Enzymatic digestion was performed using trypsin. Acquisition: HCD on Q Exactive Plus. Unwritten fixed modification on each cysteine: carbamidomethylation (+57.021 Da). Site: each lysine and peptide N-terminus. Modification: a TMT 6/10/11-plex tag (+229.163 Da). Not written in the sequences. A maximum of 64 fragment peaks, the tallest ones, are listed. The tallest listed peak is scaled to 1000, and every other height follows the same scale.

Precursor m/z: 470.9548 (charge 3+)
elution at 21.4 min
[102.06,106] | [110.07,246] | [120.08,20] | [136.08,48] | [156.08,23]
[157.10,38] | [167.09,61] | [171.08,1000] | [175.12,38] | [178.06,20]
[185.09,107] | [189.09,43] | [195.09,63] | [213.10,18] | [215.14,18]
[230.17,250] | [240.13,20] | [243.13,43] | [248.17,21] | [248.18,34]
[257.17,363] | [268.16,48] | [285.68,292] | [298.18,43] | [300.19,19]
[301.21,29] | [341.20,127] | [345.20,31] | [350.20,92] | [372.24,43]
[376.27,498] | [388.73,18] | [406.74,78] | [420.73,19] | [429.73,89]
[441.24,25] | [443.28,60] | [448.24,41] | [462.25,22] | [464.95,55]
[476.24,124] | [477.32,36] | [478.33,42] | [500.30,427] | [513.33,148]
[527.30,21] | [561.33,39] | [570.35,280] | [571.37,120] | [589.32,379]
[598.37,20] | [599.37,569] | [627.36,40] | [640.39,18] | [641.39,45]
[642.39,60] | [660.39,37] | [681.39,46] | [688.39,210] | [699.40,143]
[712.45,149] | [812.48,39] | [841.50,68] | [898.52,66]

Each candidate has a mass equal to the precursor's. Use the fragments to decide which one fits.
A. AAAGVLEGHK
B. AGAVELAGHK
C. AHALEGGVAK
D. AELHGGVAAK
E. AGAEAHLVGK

Option A. Matched b and y fragment ions: 17 for A, 9 for B, 2 for C, 2 for D and 2 for E.

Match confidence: very high, 99%
Fragment matches: 102.06: imm. E; 110.07: imm. H; 157.10: GV internal; 167.09: GH-CO internal; 195.09: GH internal; 215.14: LE-CO internal; 230.17: whole tag; 243.13: LE internal; 257.17: y2++; 285.68: y3++; 301.21: b1; 341.20: y4-H2O++; 350.20: y4++; 372.24: b2; 376.27: y1; 406.74: y5++; 443.28: b3; 464.95: parent-H2O+++; 500.30: b4; 513.33: y2; 570.35: y3; 571.37: a5; 599.37: b5; 681.39: y4-H2O; 699.40: y4; 712.45: b6; 812.48: y5; 841.50: b7; 898.52: b8